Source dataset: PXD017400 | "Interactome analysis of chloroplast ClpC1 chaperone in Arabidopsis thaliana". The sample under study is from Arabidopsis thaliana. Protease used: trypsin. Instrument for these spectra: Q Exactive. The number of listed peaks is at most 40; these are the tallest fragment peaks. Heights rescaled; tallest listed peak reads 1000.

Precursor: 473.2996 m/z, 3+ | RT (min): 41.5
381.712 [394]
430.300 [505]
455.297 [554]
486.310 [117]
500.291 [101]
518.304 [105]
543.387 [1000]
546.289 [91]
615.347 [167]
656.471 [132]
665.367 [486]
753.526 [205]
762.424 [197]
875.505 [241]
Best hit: FKIFEPILLLGK
Probability correct: 0.90
PTMs: none; Elemental formula: C72H116N14O15; Theoretical neutral mass: 1416.8745 Da; Mass error: +1.8 ppm; Cleavages seen: 4 of 11; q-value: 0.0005; Order not fixed by the main ion series: F1-E5, L9-K12
Assignments: {"381.712": "b6++", "430.300": "y4", "543.387": "y5", "656.471": "y6", "665.367": "b5", "753.526": "y7", "762.424": "b6", "875.505": "b7"}